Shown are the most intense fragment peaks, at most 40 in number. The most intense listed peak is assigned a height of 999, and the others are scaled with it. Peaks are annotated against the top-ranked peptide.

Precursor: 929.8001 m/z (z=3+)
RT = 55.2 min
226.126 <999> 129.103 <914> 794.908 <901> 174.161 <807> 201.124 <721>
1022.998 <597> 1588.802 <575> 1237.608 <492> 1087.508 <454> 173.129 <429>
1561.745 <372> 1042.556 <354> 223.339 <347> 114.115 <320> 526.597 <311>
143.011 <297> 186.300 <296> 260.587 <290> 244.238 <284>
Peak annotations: 1588.802 = y13; 794.908 = y13(2+); 1022.998 = y18(2+); 1237.608 = y22(2+); 201.124 = b2; 1087.508 = b20(2+); 129.103 = y1-H2O; 173.129 = a2
Top hit: SLLSNVEGDNAVPMQHNNRPT(+27.99)QPLK [0.30]

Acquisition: Sample from Homo sapiens. Conditions of this sample: material: hemodialysis membrane eluate; clinical group: end stage renal disease; treatment: hemodialysis; extract: chaotropic buffer elution; time: day 9; method: Orbitrap Exploris 480 with FAIMS. Digestion enzyme: trypsin. Fragmentation method: HCD.